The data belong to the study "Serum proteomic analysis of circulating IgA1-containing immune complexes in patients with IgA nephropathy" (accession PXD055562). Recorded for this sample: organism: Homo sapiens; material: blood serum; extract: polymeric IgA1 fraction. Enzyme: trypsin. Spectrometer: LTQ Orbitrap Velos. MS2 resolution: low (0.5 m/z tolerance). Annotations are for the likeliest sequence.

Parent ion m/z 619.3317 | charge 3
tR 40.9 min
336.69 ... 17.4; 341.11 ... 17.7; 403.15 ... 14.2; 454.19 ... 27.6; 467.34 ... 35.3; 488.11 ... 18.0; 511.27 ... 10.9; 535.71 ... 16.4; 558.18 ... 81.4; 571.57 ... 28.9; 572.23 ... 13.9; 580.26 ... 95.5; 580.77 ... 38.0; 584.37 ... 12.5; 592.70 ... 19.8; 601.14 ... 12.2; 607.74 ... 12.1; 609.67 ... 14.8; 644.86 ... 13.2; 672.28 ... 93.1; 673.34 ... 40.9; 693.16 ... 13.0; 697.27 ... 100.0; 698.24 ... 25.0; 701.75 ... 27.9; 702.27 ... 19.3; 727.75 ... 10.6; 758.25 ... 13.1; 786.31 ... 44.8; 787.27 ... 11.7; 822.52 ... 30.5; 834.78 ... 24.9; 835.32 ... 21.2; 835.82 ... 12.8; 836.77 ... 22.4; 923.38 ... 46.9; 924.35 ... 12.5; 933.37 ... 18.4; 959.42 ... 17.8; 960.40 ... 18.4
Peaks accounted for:
697.27: b_7
580.26: y_10++
672.28: y_6
558.18: y_5-NH3
923.38: b_9
786.31: y_7
467.34: y_8++
822.52: y_15++
701.75: y_13++
454.19: b_4
698.24: b_7 13C
592.70: b_11++
933.37: y_8
341.11: b_3
336.69: y_6++
535.71: b_10++
644.86: y_11++
758.25: y_14++
924.35: b_9 13C
787.27: y_7 13C
511.27: b_5
Matches:
  IVQLGGEPEFNPDLLSK [99%]
Modified residues: none
Chemical formula: C84H134N20O27
Theoretical neutral mass: 1854.9727 Da
Precursor error: +0.3 ppm
Bonds covered: 9 of 16
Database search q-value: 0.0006
Precursor neutral mass: 1854.973 Da
Residues the ladder does not order: I1-V2, P8-E9, P12-K17